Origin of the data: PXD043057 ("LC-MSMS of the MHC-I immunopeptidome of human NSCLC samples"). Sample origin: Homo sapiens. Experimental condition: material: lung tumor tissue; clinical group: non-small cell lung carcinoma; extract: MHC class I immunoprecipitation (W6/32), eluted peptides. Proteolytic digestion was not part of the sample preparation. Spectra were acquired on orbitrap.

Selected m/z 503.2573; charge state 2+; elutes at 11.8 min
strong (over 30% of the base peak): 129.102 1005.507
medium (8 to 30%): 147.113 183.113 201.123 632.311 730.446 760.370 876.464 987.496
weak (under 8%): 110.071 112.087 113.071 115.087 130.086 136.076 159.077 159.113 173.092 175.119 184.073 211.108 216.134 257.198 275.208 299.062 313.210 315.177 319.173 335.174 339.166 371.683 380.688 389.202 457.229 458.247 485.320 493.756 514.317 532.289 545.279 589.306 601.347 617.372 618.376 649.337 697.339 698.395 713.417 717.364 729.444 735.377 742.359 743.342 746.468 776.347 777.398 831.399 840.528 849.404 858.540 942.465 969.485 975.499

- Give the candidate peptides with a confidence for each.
  EVQSSRSGR
Confidence: 0.99

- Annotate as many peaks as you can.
  112.087: imm R-NH3 | 175.119: y1 | 201.123: a2 | 211.108: b2-H2O | 319.173: y3 | 339.166: b3-H2O | 380.688: y7-NH3²⁺ | 389.202: y7²⁺ | 458.247: y4-NH3 | 545.279: y5-NH3 | 632.311: y6-NH3 | 649.337: y6 | 760.370: y7-NH3 | 777.398: y7 | 831.399: b8 | 876.464: y8 | 1005.507: precursor